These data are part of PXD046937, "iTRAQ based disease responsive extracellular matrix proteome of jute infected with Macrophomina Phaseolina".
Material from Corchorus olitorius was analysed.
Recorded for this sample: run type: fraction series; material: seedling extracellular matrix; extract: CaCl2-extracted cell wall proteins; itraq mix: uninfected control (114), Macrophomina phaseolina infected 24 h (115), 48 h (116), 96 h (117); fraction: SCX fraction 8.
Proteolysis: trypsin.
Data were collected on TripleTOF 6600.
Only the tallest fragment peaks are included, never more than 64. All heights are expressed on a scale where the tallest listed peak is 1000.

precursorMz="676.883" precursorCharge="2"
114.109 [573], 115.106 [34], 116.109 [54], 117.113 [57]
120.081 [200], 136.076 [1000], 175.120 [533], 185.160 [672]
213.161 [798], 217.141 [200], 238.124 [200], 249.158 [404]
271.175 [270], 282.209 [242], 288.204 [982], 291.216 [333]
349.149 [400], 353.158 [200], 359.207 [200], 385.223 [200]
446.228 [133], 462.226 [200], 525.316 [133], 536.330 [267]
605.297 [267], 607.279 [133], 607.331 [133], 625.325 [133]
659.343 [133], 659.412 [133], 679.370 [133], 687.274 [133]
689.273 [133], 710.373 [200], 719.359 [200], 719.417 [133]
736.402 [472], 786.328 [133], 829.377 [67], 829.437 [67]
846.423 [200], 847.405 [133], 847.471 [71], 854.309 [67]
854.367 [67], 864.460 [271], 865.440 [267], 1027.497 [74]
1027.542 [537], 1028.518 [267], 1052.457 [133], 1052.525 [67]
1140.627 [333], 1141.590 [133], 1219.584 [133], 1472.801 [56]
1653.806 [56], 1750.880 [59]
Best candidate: VLLYQGLYDLR - 99%
Molecular formula: C64H101N15O17
Theoretical neutral mass: 1351.7500 Da
Cleavages seen: 5 of 10
Protein match: Carboxypeptidase (COLO4_20490, A0A1R3IZS6)
Location: 352-362
Precursor neutral mass: 1351.751 Da
Order not shown by the fragments: V1-L2, L3-Y4, G6-D9
Assignments:
114.109 [573] unassigned, 115.106 [34] unassigned, 116.109 [54] unassigned, 117.113 [57] unassigned
120.081 [200] unassigned, 136.076 [1000] Y immonium, 175.120 [533] y1, 185.160 [672] unassigned
213.161 [798] b2, 217.141 [200] unassigned, 238.124 [200] unassigned, 249.158 [404] unassigned
271.175 [270] y2-NH3, 282.209 [242] unassigned, 288.204 [982] y2, 291.216 [333] unassigned
349.149 [400] internal YQG, 353.158 [200] unassigned, 359.207 [200] unassigned, 385.223 [200] y3-H2O
446.228 [133] unassigned, 462.226 [200] unassigned, 525.316 [133] unassigned, 536.330 [267] unassigned
605.297 [267] unassigned, 607.279 [133] unassigned, 607.331 [133] unassigned, 625.325 [133] unassigned
659.343 [133] unassigned, 659.412 [133] unassigned, 679.370 [133] unassigned, 687.274 [133] unassigned
689.273 [133] unassigned, 710.373 [200] unassigned, 719.359 [200] unassigned, 719.417 [133] unassigned
736.402 [472] y6, 786.328 [133] unassigned, 829.377 [67] unassigned, 829.437 [67] unassigned
846.423 [200] unassigned, 847.405 [133] unassigned, 847.471 [71] unassigned, 854.309 [67] unassigned
854.367 [67] unassigned, 864.460 [271] y7, 865.440 [267] unassigned, 1027.497 [74] unassigned
1027.542 [537] unassigned, 1028.518 [267] unassigned, 1052.457 [133] unassigned, 1052.525 [67] unassigned
1140.627 [333] y9, 1141.590 [133] unassigned, 1219.584 [133] unassigned, 1472.801 [56] unassigned
1653.806 [56] unassigned, 1750.880 [59] unassigned